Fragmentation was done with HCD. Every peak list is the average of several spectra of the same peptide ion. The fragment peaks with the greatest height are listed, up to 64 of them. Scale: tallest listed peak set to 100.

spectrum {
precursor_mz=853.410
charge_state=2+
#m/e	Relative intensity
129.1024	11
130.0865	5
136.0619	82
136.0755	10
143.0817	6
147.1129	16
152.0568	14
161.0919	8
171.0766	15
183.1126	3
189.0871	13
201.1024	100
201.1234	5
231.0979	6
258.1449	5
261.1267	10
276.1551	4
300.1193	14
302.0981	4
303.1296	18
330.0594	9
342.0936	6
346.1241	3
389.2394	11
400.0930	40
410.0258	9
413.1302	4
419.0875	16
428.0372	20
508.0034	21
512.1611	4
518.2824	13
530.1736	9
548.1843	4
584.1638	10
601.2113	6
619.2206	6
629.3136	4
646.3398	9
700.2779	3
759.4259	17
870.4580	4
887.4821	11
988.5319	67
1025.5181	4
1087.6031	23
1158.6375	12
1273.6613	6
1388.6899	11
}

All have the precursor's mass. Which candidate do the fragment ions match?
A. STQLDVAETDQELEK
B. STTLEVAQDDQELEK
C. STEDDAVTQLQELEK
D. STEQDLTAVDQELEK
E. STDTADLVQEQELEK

C - STEDDAVTQLQELEK. Matched b and y ions by option: 6 for A, 6 for B, 15 for C, 7 for D and 6 for E.

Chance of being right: 99%
Assignments:
ion	m/z
y8	988.5319
y9	1087.6031
y6	759.4259
y1	147.1129
b2-H2O	171.0766
b3-H2O	300.1193
b2	189.0871
y4	518.2824
y10	1158.6375
y3	389.2394
y12	1388.6899
y1-H2O	129.1024
y7	887.4821
y5	646.3398
b5-H2O	530.1736
a2	161.0919
TE internal	231.0979
b6-H2O	601.2113
b6	619.2206
y11	1273.6613
y1-NH3	130.0865
VT internal	201.1234
y2-H2O	258.1449
y2	276.1551
y5-NH3	629.3136
y7-NH3	870.4580
DDA internal	302.0981
b5	548.1843
TED internal	346.1241
b7-H2O	700.2779
VT-H2O internal	183.1126